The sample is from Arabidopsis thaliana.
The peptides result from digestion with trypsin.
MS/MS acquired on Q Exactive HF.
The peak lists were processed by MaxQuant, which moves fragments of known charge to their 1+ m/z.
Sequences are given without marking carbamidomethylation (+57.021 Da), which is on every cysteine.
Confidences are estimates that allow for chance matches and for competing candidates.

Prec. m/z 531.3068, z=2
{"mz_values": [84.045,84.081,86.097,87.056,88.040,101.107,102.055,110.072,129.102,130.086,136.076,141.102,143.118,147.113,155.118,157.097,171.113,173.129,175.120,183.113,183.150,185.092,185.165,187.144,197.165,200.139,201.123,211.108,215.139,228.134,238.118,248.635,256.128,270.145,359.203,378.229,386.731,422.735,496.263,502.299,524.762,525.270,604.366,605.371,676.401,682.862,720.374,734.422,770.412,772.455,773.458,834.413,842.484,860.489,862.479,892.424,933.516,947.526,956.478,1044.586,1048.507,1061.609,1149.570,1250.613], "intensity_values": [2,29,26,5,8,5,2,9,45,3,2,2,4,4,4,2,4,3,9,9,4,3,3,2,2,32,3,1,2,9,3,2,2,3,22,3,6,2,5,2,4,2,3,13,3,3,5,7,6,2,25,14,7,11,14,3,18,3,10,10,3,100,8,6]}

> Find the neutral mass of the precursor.
The calculation (m/z − 1.00728) × 2 returns 1060.599 Da.

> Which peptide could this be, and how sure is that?
KAQEAFLVR - almost certain

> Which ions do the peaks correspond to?
imm. E-H2O at 84.045, imm. K-NH3 at 84.081, imm. L/I at 86.097, a1 at 101.107, imm. E at 102.055, y1 at 175.120, b2-NH3 at 183.113, b2 at 200.139, b5-NH3 2+ at 256.128, y6-NH3 2+ at 359.203, y7-H2O 2+ at 422.735, y5 at 605.371, y6 at 734.422, b7-H2O at 770.412, y7 at 862.479, y8 at 933.516, prec at 1061.609

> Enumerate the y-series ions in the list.
y1, y5, y6, y7 and y8.

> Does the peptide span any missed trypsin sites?
Count: 1. Location: after K1.